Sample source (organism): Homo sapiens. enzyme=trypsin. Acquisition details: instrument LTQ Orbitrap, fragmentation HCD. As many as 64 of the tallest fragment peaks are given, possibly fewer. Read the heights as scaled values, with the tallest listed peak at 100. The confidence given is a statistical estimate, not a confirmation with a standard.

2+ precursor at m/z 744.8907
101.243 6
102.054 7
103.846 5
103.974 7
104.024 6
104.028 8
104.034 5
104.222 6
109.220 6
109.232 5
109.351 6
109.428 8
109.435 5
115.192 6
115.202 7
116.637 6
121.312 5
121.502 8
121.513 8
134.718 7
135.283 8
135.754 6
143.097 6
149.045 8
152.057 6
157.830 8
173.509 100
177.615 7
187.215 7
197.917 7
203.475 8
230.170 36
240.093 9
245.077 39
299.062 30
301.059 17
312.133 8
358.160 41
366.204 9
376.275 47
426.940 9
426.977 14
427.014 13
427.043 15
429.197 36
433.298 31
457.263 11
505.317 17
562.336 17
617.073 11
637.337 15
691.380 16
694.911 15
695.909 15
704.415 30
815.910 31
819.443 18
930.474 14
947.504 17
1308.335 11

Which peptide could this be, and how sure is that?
{"EDIAVNGEVEGK[+229.1629]": "probable"}

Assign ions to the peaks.
y1: 376.275
y2: 433.298
y3: 562.336
b2: 245.077
b3: 358.160
b4: 429.197
a1: 102.054
tag ion: 230.170

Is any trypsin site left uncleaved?
No missed sites.